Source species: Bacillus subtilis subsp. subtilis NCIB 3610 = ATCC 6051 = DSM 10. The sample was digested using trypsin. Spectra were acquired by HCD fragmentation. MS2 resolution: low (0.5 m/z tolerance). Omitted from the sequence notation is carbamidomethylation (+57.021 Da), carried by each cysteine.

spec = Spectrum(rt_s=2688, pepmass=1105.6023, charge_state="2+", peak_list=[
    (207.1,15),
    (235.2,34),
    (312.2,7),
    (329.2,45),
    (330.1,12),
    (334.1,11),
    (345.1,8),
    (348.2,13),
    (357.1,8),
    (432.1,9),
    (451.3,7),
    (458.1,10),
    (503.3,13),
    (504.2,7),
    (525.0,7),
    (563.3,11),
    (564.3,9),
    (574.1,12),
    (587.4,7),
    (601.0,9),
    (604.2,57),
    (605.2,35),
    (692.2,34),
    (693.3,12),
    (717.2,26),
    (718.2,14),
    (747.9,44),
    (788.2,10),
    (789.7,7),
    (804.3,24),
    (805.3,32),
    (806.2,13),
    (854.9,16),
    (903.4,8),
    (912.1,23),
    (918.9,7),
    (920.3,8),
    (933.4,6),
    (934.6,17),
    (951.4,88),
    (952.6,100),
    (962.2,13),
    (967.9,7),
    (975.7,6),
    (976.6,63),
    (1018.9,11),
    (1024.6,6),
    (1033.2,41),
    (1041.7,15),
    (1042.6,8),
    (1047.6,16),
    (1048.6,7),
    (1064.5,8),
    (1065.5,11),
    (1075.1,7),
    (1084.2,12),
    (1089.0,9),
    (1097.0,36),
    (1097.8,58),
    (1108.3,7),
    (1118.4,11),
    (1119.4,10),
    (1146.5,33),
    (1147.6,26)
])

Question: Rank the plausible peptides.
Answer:
* RGDYLGGTVQVIPHITNELK: 99%

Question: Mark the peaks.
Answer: 312.2 b3-NH3; 329.2 b3; 503.3 y4; 604.2 y5; 717.2 y6; 718.2 y6 13C; 933.4 y8-H2O; 951.4 y8; 1047.6 b10 or y9-NH3; 1064.5 y9; 1146.5 b11; 1147.6 b11 13C

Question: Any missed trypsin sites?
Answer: The chain stayed uncut after R1, which makes 1.

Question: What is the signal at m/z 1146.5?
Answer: m/z 1146.5 is b11: the first 11 residues (RGDYLGGTVQV), charge 1+.

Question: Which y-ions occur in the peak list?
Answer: y4, y5, y6, y8 and y9.